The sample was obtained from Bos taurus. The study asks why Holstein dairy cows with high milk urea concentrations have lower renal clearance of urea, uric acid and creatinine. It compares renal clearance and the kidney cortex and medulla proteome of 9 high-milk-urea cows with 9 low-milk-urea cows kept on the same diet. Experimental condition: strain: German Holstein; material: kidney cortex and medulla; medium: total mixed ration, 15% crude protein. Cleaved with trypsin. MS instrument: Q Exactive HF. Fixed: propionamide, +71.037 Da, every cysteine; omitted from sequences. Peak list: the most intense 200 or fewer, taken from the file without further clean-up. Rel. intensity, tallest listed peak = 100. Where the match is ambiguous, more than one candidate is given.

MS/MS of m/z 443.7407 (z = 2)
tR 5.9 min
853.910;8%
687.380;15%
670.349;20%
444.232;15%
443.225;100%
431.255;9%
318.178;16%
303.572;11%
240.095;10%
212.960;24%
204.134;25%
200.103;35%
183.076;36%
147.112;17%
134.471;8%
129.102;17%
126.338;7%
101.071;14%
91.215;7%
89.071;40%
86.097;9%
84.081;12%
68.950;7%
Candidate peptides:
- AQQQLNGK, probability 0.99
Theoretical neutral mass: 885.4668 Da
Share of listed intensity explained: 49%
Bond coverage: 5 of 7
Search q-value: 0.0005
Source protein: non-specific serine/threonine protein kinase (SLK, G3X696)
Organism: Bos taurus
Stretches of unproven order: A1-Q2
Matched peaks:
- 84.081: K-NH3 immonium
- 86.097: L/I immonium
- 101.071: Q immonium
- 129.102: y1-H2O
- 147.112: y1
- 183.076: b2-NH3
- 200.103: b2
- 204.134: y2
- 318.178: y3
- 431.255: y4
- 670.349: y6-NH3
- 687.380: y6